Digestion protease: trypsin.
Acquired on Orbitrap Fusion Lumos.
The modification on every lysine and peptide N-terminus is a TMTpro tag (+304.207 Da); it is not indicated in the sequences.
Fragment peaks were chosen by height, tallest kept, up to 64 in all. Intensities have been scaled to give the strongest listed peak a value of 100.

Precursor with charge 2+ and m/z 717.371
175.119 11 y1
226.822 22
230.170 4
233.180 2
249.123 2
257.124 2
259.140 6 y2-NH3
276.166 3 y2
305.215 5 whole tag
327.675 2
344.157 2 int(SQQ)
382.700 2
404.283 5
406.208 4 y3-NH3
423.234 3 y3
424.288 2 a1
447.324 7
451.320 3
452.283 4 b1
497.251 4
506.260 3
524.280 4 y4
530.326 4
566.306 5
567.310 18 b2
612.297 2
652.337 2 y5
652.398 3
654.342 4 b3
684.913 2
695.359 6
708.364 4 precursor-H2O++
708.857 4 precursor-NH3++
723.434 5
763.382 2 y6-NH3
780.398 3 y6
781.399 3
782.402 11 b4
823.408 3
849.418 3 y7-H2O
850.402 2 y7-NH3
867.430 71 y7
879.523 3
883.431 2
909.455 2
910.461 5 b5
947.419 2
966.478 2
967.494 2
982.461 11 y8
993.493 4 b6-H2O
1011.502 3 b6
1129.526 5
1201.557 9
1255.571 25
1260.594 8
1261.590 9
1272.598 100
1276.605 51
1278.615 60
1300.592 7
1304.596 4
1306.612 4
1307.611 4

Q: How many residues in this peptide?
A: 9 residues.

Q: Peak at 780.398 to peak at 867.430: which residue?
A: The residue matching the gap of 87.032 is serine (S), residue mass 87.032.

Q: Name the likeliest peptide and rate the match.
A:
1. FDSQQTFTR [confident]